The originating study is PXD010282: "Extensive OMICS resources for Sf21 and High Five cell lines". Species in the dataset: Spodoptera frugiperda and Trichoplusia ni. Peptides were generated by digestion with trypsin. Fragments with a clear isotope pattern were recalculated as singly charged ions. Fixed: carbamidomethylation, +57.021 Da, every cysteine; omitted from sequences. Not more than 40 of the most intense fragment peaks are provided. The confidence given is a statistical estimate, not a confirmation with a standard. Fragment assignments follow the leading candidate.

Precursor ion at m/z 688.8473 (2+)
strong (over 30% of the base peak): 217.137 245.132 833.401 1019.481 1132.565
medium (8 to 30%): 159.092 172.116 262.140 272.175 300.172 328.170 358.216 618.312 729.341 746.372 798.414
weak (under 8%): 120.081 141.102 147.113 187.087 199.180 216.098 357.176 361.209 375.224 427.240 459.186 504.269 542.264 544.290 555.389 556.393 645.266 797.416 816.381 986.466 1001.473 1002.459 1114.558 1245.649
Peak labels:
- y1+ +K, 147.113
- y2+ +D, 262.140
- y3+ +L, 375.224
- y4+ +E, 504.269
- y5+ +N, 618.312
- y6+ +Q, 746.372
- y7+ +S, 833.401
- y8+ +W, 1019.481
- y9+ +L, 1132.565
- y10+ +I, 1245.649
- b2+ +MI, 245.132
- b3+ +L, 358.216
- y6-NH3+, 729.341
- y7-NH3+, 816.381
- y8-H2O+, 1001.473
- y9-H2O+, 1114.558
- a2+, 217.137
- internal SQ, 216.098
- internal LW-CO, 272.175
- internal LW, 300.172
- internal NEL, 357.176
- internal SQNE, 459.186
- immonium W, 159.092
Candidate: MILWSQNELDK
Confidence: confident
Elemental formula: C61H97N15O19S; Matched intensity: 86%; Bond coverage: 10 of 10; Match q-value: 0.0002; Protein: Glucose-induced degradation protein 8 homolog isoform X1 (LOC113502272, A0A7E5WFU8); Measured neutral mass: 1375.680 Da; Order not fixed by the main ion series: none